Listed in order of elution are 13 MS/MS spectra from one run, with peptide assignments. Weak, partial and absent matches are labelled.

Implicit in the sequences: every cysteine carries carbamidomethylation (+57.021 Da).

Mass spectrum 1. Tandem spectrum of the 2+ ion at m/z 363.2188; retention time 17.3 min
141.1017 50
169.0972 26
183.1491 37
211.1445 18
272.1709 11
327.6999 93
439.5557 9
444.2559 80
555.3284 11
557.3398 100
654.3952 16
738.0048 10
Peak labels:
272.1709 y2 +PR
444.2559 y4 +AT
557.3398 y5 +L
654.3952 y6 +P
327.6999 y6²⁺
169.0972 b2 +AP
141.1017 a2
183.1491 int. PL-CO
211.1445 int. PL
Possible identities:
1. APLATPR 80%

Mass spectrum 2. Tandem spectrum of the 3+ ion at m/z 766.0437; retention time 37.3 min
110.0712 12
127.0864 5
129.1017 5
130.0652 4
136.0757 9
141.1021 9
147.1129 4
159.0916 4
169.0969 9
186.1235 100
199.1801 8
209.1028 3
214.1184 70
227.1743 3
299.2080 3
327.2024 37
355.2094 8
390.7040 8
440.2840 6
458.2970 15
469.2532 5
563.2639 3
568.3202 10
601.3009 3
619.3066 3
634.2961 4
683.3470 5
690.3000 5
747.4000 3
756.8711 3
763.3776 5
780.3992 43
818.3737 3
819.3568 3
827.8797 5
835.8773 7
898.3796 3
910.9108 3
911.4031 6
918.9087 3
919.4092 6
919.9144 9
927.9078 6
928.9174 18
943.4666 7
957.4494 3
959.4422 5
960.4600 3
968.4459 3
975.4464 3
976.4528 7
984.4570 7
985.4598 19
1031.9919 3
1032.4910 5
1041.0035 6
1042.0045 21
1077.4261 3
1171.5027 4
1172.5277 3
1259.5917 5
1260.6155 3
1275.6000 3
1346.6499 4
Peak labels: none made
Possible identities: unidentified

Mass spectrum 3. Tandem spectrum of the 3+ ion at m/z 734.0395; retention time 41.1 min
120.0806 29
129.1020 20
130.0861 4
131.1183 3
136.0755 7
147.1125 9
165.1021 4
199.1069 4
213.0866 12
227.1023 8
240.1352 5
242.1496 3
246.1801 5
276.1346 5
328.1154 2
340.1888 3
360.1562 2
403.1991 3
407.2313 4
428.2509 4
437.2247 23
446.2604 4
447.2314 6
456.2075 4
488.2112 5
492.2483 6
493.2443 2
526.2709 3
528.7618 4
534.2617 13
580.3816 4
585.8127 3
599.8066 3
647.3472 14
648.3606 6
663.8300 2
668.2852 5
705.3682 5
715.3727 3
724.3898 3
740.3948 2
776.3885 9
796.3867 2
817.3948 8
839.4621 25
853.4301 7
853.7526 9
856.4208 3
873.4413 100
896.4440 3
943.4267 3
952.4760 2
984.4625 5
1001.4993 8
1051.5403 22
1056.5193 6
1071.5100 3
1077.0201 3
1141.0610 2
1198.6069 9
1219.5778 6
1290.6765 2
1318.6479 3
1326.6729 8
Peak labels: none made
Possible identities: no peptide assigned
Seems to contain ions of: VGVKPVGSDPDFQPELSGAGSR/3 at m/z 733.70, with y5 447.2314, y6 534.2617, b6 580.3816, y7 647.3472, y8 776.3885, b9 839.4621, y9 873.4413, y10 1001.4993, b11 1051.5403, b12 1198.6069, b13 1326.6729

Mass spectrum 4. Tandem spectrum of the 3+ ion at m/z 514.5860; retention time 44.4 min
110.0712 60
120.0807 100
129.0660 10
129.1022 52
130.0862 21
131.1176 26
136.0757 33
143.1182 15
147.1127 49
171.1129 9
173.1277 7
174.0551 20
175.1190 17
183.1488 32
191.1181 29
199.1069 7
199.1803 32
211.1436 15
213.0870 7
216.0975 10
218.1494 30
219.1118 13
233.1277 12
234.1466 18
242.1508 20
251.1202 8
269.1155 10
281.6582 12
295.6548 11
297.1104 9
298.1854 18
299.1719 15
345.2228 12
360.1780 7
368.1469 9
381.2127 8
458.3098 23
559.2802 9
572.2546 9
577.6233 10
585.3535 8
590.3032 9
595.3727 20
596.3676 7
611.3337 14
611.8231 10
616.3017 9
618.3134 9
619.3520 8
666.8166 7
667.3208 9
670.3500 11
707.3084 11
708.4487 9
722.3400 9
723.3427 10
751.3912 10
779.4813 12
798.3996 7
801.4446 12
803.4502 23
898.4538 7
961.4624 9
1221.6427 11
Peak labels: none made
Possible identities: unassigned

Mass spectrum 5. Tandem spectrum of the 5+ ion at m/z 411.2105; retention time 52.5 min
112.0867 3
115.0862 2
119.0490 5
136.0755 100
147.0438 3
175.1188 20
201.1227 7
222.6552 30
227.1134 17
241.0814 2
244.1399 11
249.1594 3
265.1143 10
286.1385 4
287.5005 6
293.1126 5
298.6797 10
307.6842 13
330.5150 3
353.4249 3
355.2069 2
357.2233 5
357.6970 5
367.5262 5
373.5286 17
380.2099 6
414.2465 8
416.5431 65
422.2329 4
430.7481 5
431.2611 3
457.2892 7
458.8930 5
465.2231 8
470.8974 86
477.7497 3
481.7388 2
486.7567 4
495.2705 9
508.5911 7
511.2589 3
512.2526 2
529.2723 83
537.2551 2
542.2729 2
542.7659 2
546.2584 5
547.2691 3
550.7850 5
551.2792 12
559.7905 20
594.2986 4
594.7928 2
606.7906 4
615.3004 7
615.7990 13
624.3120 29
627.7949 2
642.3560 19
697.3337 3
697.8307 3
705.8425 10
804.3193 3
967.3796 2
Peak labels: none made
Possible identities: not identified

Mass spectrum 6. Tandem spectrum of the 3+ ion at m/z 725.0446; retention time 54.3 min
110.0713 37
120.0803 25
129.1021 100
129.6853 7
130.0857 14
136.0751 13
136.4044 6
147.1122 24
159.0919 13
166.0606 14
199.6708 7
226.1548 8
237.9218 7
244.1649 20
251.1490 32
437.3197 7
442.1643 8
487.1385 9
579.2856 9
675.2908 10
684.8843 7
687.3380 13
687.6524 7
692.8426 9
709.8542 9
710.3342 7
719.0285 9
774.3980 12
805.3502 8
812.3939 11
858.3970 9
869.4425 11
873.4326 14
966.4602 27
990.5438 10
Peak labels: none made
Possible identities: not identified

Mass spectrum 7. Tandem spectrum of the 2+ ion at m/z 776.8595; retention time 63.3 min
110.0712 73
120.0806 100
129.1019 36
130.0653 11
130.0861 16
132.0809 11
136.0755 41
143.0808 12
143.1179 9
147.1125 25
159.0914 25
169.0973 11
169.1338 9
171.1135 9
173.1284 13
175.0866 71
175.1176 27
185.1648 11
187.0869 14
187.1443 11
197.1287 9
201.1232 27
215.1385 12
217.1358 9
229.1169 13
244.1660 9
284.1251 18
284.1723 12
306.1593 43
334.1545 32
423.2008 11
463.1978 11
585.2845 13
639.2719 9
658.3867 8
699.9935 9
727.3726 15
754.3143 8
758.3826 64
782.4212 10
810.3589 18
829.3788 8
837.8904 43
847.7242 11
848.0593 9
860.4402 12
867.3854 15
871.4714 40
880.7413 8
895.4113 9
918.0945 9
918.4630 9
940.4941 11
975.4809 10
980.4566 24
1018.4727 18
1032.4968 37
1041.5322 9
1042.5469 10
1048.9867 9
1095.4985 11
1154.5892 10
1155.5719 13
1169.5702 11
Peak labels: none made
Possible identities: unassigned

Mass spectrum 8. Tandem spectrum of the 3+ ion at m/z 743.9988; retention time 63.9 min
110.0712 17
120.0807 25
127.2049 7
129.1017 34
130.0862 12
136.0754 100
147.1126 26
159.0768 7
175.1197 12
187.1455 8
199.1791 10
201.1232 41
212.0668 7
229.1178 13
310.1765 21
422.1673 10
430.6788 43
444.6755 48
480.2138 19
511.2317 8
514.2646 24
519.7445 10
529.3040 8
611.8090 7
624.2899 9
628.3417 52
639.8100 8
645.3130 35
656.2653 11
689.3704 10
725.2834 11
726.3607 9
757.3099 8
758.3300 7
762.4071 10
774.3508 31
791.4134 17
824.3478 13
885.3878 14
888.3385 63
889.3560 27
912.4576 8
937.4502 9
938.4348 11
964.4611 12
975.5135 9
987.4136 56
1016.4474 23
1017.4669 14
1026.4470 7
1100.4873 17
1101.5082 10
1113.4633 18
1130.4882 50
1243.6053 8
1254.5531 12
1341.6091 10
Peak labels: none made
Possible identities: no peptide assigned

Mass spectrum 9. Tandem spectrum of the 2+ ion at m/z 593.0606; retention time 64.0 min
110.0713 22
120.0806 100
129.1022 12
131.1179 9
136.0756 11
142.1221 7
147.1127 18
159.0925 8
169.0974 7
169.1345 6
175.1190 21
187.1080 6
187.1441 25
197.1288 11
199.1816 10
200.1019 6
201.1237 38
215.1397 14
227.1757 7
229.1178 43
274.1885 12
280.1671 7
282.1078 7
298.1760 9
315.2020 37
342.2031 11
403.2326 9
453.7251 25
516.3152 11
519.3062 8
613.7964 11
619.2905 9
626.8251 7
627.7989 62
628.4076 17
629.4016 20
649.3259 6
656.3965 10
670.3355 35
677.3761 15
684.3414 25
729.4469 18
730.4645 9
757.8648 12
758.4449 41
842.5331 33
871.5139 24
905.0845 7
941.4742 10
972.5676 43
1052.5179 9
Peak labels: none made
Possible identities: unknown
Seems to contain ions of: LTTLELLEVR/2 at m/z 593.86, with y1 175.1190, b2 215.1397, y2 274.1885, y3 403.2326, y4 516.3152, y5 629.4016, y6 758.4449, y8 972.5676

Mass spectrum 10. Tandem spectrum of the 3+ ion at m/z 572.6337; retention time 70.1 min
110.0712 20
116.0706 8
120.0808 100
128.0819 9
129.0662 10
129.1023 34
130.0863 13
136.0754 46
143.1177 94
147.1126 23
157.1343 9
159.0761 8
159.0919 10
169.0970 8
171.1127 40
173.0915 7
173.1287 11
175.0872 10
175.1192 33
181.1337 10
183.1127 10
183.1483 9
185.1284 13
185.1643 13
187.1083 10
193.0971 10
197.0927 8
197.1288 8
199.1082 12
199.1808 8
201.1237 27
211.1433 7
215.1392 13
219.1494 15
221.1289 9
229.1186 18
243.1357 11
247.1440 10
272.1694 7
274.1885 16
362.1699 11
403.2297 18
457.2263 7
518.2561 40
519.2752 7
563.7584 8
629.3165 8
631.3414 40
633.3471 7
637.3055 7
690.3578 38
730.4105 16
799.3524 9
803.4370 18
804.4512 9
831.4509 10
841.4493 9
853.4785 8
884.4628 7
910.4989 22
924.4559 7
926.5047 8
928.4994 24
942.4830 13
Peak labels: none made
Possible identities: no confident match

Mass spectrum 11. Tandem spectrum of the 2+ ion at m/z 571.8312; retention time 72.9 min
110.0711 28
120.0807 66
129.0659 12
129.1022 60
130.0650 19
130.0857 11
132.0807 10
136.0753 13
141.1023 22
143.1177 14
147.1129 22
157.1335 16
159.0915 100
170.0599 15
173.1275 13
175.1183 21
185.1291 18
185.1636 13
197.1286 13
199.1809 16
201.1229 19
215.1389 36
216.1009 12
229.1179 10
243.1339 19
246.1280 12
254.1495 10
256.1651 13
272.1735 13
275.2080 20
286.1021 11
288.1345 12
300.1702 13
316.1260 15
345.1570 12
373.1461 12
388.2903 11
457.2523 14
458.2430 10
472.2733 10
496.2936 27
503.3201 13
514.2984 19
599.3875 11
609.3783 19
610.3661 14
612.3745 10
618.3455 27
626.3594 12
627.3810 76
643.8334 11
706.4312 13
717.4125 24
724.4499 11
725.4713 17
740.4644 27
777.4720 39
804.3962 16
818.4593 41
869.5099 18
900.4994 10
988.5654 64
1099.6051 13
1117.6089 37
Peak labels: none made
Possible identities: unassigned

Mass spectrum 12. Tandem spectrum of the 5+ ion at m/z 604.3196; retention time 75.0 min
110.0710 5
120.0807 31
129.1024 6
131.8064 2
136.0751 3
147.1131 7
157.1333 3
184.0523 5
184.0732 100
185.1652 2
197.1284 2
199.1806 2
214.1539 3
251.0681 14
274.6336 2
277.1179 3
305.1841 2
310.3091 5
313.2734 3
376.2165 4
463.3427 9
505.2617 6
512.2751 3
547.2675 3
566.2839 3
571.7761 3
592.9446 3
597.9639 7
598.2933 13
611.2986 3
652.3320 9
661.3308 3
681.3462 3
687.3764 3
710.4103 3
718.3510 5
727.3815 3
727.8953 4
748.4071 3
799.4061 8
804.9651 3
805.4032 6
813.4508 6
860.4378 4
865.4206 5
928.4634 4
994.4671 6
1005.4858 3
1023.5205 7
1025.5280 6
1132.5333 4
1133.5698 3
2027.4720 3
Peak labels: none made
Possible identities: unknown

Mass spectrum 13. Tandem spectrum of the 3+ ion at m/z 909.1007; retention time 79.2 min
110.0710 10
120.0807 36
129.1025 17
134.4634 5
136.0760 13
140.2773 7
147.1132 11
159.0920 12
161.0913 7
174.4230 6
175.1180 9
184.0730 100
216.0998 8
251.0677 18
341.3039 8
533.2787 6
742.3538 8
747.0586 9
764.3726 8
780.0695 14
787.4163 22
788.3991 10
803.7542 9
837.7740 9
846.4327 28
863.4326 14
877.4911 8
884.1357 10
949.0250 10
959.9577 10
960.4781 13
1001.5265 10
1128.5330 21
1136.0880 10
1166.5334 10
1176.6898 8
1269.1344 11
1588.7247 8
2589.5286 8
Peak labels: none made
Possible identities: no reliable match

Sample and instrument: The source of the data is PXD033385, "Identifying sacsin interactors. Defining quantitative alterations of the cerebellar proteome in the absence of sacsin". Organisms in this study: Homo sapiens and Mus musculus. Conditions of this sample: strain: C57BL/6; material: cerebellum; genotype: wild type; extract: whole tissue lysate (8 M urea); method: Orbitrap Exploris 480. The protease used was trypsin. Method used for fragmentation: HCD.